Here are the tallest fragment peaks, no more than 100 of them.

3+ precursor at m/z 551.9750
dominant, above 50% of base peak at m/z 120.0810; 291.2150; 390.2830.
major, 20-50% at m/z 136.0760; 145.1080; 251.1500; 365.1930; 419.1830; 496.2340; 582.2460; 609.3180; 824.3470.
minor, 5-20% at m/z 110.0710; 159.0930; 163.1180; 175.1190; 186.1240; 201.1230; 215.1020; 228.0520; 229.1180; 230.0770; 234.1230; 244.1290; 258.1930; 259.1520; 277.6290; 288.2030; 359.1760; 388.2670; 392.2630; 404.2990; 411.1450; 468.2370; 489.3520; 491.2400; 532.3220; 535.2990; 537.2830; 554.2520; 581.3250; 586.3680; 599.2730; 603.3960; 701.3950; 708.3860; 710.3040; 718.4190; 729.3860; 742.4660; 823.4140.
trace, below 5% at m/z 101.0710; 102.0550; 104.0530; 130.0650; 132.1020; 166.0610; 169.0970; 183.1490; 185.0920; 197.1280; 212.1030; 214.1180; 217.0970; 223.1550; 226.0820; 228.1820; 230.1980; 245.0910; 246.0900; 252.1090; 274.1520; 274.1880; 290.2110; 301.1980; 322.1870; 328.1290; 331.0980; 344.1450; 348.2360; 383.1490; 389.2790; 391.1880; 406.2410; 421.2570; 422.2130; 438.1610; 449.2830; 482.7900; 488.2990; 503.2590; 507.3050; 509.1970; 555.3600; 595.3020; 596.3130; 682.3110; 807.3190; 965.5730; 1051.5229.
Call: LHNMIVDLDNVVK(itraq4)
Assignment confidence: very high, 99%
Theoretical neutral mass: 1652.9042 Da
Cleavages seen: 11 of 12
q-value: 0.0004
Protein: MICOS complex subunit Mic60 (Immt, Q8CAQ8)
Protein positions: 330-342
Neutral mass: 1652.903 Da
Explained peaks: [(104.0530, "imm. M"), (110.0710, "imm. H"), (145.1080, "whole tag"), (223.1550, "a2+"), (251.1500, "b2+"), (274.1880, "y1-NH3+"), (291.2150, "y1+"), (344.1450, "internal DLD"), (359.1760, "internal NMI"), (365.1930, "b3+"), (383.1490, "internal HNM"), (390.2830, "y2+"), (468.2370, "a4+"), (489.3520, "y3+"), (496.2340, "b4+"), (581.3250, "a5+"), (586.3680, "y4-NH3+"), (603.3960, "y4+"), (609.3180, "b5+"), (701.3950, "y5-NH3+"), (708.3860, "b6+"), (718.4190, "y5+"), (823.4140, "b7+"), (1051.5229, "b9+")]

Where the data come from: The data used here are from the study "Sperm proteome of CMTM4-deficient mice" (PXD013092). Sample: Mus musculus. Sample details: material: sperm; itraq mix: Cmtm4 knockout and wild type. The sample was digested using trypsin. Data acquired on Q Exactive.